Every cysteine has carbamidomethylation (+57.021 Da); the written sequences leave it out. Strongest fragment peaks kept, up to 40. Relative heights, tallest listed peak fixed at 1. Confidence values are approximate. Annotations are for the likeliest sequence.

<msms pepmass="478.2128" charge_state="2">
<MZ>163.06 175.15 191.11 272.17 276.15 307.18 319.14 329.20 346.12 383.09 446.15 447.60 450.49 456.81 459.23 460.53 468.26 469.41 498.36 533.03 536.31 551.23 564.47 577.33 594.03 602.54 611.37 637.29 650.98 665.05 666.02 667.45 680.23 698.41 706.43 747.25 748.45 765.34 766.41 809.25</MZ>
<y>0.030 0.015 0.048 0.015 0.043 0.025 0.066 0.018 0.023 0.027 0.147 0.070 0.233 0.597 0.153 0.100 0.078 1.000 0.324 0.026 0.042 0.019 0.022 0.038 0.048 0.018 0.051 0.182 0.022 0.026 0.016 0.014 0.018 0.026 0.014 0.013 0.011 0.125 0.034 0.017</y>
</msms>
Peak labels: 637.29 [y5], 765.34 [y6], 319.14 [b2], 551.23 [b4]
Call: [Carbamyl]-FQTMEEK - 0.40

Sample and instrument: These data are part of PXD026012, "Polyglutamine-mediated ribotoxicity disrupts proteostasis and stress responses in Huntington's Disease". Organisms in this study: Homo sapiens and Mus musculus. Sample conditions: method: CID, ion trap MS/MS peak list (MaxQuant). Digestion enzyme: trypsin. Processing: isotope clusters collapsed and converted to charge 1; other peaks left as measured.